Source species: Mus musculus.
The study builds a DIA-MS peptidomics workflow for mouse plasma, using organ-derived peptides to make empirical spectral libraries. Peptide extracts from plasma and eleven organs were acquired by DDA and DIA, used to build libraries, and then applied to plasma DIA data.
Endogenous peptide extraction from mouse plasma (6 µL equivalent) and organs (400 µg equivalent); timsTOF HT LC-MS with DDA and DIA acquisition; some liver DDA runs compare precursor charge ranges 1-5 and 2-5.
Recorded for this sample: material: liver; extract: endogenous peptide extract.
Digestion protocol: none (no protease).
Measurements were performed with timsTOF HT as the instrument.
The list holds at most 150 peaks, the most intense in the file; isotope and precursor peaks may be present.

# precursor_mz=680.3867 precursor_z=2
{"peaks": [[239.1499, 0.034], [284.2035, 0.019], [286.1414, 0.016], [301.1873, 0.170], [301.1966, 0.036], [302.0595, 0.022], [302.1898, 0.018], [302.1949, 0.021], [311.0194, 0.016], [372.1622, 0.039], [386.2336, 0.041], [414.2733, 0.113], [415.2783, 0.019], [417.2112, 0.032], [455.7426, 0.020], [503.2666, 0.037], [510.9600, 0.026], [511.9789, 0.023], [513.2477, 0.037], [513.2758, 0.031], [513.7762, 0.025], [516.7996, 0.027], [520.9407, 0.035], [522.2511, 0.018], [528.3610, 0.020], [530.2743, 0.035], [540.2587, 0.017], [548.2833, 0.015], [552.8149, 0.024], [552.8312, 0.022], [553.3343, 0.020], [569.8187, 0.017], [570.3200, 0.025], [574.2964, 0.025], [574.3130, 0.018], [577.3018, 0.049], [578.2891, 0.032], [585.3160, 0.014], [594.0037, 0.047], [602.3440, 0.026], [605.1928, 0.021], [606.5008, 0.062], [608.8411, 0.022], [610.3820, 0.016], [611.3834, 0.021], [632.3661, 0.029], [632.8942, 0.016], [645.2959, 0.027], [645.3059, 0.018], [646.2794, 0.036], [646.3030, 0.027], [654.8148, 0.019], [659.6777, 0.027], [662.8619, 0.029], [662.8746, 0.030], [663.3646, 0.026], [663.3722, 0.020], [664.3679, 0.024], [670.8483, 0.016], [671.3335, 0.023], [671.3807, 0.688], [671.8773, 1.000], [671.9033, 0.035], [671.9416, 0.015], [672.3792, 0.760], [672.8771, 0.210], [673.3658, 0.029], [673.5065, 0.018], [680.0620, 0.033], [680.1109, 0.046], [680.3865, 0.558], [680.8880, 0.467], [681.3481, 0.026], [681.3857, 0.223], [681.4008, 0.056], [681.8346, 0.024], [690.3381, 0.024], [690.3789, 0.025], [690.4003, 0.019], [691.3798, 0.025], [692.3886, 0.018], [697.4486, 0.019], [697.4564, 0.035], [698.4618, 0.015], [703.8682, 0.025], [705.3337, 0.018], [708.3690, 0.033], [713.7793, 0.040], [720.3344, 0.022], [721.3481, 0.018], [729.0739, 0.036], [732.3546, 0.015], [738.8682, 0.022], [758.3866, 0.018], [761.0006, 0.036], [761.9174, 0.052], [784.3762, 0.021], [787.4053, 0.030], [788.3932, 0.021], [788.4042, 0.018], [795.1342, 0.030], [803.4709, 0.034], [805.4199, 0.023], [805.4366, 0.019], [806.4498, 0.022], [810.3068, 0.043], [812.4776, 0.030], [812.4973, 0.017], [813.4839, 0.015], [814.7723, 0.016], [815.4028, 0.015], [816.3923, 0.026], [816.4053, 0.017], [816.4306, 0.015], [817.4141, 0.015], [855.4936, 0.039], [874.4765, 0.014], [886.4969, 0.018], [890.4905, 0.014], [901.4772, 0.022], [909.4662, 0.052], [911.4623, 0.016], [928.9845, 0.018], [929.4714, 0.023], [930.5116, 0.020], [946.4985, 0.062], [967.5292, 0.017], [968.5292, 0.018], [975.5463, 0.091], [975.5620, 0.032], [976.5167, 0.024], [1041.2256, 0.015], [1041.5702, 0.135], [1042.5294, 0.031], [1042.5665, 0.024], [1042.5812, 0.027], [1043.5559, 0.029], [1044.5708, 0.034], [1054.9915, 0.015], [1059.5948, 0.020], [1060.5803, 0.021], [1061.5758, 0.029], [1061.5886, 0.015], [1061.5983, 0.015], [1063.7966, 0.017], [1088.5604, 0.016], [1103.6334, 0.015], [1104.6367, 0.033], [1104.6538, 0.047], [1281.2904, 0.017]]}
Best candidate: QQKYDGIILPGK
Conf.: 0.99
PTMs: none; Theoretical neutral mass: 1358.7558 Da; Error: +2.2 ppm; Intensity explained: 62%; Bond coverage: 8 of 11; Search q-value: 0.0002; Organism: Mus musculus; Precursor neutral mass: 1358.759 Da; Order not fixed by the main ion series: P10-K12
Ion assignments:
m/z 301.1873: y3
m/z 414.2733: y4
m/z 697.4564: y7
m/z 812.4776: y8
m/z 975.5463: y9
m/z 1103.6334: y10
m/z 548.2833: b4
m/z 720.3344: b6
m/z 417.2112: b7^2
m/z 946.4985: b8
m/z 1059.5948: b9
m/z 530.2743: b4-18
m/z 645.2959: b5-18
m/z 646.2794: b5-17
m/z 815.4028: b7-18
m/z 816.3923: b7-17
m/z 929.4714: b8-17
m/z 1041.5702: b9-18
m/z 569.8187: b10-18^2
m/z 671.3807: parent-18^2
m/z 671.8773: parent-17^2
m/z 680.3865: parent^2
m/z 286.1414: internal-DGI
m/z 302.1898: y3+i
m/z 415.2783: y4+i
m/z 672.3792: parent-17^2+i
m/z 672.8771: parent-17^2+2i
m/z 680.8880: parent^2+i
m/z 681.3857: parent^2+2i
m/z 698.4618: y7+i
m/z 813.4839: y8+i
m/z 1042.5665: b9-18+i
m/z 1042.5812: b9-18+i